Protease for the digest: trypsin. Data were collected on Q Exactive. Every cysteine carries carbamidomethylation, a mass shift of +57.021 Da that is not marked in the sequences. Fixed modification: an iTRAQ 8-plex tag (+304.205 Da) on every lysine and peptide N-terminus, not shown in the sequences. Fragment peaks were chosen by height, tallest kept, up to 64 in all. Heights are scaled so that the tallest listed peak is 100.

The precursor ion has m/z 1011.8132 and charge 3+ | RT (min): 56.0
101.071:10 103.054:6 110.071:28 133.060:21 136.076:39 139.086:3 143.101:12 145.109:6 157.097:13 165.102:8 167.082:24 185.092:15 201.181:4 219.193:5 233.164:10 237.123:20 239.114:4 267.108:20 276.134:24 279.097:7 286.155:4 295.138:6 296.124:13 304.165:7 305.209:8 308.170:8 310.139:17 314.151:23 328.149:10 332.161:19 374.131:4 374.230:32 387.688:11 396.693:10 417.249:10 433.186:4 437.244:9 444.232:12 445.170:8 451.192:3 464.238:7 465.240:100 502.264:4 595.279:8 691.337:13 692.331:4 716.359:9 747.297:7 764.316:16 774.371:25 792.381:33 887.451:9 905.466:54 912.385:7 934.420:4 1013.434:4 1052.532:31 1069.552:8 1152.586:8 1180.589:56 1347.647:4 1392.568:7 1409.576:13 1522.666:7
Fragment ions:
133.060,y1
296.124,y2
764.316,y6
934.420,y8
1522.666,y14
465.240,b1
691.337,b3
792.381,b4
905.466,b5
1052.532,b6
1180.589,b7
279.097,y2-NH3
747.297,y6-NH3
1392.568,y13-NH3
774.371,b4-H2O
887.451,b5-H2O
1347.647,b9-NH3
437.244,a1
157.097,internal PS-CO
167.082,internal PS-H2O
185.092,internal PS
239.114,internal HE-CO
267.108,internal HE
276.134,internal FQ
308.170,internal GIH
310.139,internal PET-H2O
328.149,internal PET
502.264,internal PSFIG
716.359,internal PETLFQ
101.071,imm. Q
110.071,imm. H
136.076,imm. Y
305.209,whole tag
Call: CPETLFQPSFIGMESAGIHETTYN (99%)
Mods: only the fixed ones; Molecular formula: C127[13C]7H201N32[15N]O43S2; Calculated mass: 3032.4203 Da; Explained intensity: 69%; Bond coverage: 11 of 23; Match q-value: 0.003; Precursor neutral mass: 3032.418 Da; Termini: one end was not made by the enzyme